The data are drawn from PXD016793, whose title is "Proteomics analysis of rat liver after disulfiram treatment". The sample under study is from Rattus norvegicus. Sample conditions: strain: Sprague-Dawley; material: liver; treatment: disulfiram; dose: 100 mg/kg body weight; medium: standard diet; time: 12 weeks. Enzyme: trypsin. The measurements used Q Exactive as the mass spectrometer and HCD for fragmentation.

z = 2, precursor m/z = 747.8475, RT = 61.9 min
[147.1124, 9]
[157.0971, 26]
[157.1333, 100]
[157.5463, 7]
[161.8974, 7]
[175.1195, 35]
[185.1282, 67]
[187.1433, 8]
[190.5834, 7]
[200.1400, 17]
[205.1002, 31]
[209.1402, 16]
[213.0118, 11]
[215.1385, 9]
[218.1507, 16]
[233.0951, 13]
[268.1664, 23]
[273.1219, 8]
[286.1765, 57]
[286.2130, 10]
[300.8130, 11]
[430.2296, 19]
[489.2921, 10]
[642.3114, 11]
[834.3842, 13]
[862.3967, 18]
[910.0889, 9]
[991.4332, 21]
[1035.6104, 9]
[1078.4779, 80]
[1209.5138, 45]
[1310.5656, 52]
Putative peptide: AITMSEDEEWKR (confidence 0.99)
Modifications: none | Monoisotopic mass: 1493.6820 Da | Mass error: -1.1 ppm | Explained intensity: 74% | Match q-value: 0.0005 | Taxon: Rattus norvegicus
Peak labels:
ion	m/z
a2	157.1333
y8	1078.4779
b2	185.1282
b3	286.1765
y10	1310.5656
y9	1209.5138
y1	175.1195
int(TM-28)	205.1002
b3-18	268.1664
y7	991.4332
y6	862.3967
int(TM)	233.0951
y3	489.2921
int(IT)	215.1385
int(IT-28)	187.1433